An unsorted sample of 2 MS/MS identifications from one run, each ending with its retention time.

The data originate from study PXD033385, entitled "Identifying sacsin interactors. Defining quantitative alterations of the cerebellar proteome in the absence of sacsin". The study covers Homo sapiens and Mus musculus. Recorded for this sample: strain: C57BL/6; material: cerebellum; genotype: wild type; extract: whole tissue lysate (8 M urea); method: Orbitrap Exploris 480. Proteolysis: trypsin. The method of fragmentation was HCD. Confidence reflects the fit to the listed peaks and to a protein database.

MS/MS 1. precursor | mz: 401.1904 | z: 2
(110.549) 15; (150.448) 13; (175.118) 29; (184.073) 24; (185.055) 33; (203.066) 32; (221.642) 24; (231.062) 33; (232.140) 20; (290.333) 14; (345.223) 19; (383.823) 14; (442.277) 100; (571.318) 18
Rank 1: DDEPLGR [99%]
Fragment matches: 175.118 y1, 203.066 a2, 221.642 y4²⁺, 231.062 b2, 232.140 y2, 345.223 y3, 442.277 y4, 571.318 y5
Eluted at 74.2 min

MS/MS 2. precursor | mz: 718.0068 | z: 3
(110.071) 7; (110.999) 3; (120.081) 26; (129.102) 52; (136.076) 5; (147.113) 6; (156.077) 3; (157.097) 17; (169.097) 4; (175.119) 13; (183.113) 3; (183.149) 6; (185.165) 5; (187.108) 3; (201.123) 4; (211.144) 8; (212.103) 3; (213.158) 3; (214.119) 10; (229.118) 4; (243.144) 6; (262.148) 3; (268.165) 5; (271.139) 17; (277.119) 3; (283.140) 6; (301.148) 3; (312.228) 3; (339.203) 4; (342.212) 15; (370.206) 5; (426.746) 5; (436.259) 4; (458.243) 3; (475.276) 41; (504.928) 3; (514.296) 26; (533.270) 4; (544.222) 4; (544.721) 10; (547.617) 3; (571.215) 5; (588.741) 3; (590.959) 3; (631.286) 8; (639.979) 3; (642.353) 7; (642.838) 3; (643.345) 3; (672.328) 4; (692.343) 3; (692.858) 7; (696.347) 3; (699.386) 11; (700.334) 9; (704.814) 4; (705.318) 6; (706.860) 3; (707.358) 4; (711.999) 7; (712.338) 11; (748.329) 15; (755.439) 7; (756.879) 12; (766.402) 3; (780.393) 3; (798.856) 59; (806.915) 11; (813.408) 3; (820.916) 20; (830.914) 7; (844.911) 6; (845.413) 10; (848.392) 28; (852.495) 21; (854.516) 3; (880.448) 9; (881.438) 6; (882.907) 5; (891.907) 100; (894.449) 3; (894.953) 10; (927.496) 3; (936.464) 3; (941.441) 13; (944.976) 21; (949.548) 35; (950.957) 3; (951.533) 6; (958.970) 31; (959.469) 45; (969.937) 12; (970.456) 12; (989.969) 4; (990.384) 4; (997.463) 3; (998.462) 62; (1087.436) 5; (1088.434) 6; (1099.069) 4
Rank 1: GVGGVSVTSFPARCDGEEQTR [99%]
Fragment matches: 120.081 immonium F, 129.102 a2, 157.097 b2, 169.097 PA internal, 175.119 y1, 183.113 VT-H2O internal, 187.108 VS internal, 201.123 VT internal, 214.119 b3, 243.144 a4, 271.139 b4, 301.148 GGVS internal, 342.212 a5, 370.206 b5, 533.270 y4, 631.286 y11²⁺, 704.814 y12²⁺, 705.318 y12²⁺ 13C, 711.999 parent-H2O³⁺, 712.338 parent-NH3³⁺, 748.329 y13²⁺, 798.856 y14²⁺, 848.392 y15²⁺, 882.907 y16-H2O²⁺, 891.907 y16²⁺, 941.441 y17²⁺, 998.462 y19²⁺
Eluted at 39.7 min